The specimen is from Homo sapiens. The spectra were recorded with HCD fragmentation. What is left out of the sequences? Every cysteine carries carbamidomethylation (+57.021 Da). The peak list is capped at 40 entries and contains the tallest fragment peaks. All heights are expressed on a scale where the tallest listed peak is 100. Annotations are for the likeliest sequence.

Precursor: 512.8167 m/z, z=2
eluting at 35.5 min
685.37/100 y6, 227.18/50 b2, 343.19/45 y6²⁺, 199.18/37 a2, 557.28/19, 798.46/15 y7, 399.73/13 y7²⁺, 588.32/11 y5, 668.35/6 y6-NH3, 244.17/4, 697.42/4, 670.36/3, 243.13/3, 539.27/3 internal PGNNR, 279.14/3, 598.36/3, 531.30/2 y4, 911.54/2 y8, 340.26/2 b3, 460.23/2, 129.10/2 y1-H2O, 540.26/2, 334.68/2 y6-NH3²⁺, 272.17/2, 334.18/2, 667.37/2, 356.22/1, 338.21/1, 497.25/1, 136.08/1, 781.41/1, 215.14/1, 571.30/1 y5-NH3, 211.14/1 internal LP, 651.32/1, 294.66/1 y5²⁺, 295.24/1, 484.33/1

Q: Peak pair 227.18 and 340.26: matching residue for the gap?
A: The gap equals 113.08 and corresponds to leucine or isoleucine (L/I), which has a residue mass of 113.08.

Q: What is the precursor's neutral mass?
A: Mass (neutral) 1023.619 Da, computed as (m/z − 1.00728) × 2.

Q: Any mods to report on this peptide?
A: None to report.

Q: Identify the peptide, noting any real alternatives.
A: LLLPGNNRK (confidence 0.99)

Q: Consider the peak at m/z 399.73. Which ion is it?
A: m/z 399.73 is identified as y7²⁺, representing the last 7 residues (LPGNNRK), charge 2+.

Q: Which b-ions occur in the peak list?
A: b2 and b3.

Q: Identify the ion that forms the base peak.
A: Peak m/z 685.37 -> y6: the last 6 residues (PGNNRK), charge 1+.

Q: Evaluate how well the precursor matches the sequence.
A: Since the calculated m/z is 512.8167, the error works out to -0.1 ppm.